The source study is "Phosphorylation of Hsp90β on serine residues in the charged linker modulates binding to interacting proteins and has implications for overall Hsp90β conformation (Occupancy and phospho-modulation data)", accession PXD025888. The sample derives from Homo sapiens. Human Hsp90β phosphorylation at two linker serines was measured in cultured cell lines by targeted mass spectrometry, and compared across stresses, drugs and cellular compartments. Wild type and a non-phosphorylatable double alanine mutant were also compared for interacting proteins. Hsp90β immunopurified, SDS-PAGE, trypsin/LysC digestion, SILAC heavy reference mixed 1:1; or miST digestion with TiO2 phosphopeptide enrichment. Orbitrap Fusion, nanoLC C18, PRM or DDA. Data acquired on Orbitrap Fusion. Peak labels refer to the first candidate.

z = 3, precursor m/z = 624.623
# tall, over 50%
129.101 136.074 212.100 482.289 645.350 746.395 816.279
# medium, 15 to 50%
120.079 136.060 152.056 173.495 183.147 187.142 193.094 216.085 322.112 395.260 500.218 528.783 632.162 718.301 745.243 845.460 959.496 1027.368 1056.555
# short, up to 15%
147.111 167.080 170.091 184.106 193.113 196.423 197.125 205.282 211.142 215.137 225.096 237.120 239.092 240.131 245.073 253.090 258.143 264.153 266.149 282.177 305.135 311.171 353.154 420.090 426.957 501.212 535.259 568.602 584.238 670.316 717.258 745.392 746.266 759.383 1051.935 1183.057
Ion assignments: 282.177 y2+ +PR[Label:13C(6)15N(4)], 395.260 y3+ +L, 482.289 y4+ +S, 645.350 y5+ +Y, 746.395 y6+ +T, 845.460 y7+ +V, 959.496 y8+ +N, 1056.555 y9+ +P, 528.783 y9++, 253.090 b2+ +HD, 420.090 b3+ +S[Phospho], 632.162 b5+ +PD, 745.243 b6+ +L, 816.279 b7+ +A, 1027.368 b9+ +PN, 322.112 b3-H3PO4+, 718.301 b7-H3PO4+, 225.096 a2+, 717.258 a6+, 183.147 int(LP-CO), 184.106 int(PN-CO), 211.142 int(LP), 212.100 int(PN), 311.171 int(PNV), 136.074 imm. Y
ID: HDS[Phospho]PDLAPNVTYSLPR[Label:13C(6)15N(4)] (near certain, 99%)
PTMs: phosphorylation on S3 and a heavy SILAC label on R16
From protein: BUD13 homolog (BUD13, Q9BRD0)
Residues: 269-284
Taxon: Homo sapiens
Precursor neutral mass: 1870.847 Da
Order taken from the database: H1-D2, P4-D5, P15-R16